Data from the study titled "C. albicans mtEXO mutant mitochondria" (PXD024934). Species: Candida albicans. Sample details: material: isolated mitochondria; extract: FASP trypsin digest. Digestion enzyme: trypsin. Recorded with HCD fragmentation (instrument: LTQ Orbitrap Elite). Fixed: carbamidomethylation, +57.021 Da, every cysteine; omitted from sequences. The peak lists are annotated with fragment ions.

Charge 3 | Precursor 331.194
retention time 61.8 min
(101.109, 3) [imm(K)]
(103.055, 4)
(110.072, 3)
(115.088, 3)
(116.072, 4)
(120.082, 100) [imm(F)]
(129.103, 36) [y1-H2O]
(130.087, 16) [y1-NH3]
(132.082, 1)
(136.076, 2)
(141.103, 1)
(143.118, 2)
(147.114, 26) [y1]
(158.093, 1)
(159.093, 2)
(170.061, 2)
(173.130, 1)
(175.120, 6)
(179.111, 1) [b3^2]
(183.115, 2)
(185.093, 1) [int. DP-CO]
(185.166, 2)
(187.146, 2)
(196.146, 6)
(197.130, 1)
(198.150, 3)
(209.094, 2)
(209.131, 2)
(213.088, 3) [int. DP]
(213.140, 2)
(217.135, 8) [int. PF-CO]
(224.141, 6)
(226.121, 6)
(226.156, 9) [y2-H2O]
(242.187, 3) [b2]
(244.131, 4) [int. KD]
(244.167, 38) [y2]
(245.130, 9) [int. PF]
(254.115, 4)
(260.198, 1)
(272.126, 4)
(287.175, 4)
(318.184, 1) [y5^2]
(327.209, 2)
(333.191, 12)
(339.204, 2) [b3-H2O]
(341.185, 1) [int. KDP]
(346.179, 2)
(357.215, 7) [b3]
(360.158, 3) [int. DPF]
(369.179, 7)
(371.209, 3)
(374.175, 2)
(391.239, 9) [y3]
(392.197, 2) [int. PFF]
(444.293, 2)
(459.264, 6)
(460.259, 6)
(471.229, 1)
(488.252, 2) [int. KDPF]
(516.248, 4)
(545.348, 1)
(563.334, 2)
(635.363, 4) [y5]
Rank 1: IKDPFFPK
P(correct): 99%
Modifications: none
Elemental formula: C50H74N10O11
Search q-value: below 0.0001
Protein: 3-hydroxyisobutyryl-CoA hydrolase (EHD3, Q5AI24)
Precursor neutral mass: 990.560 Da
Residues whose order the peaks leave open: I1-K2, P4-F5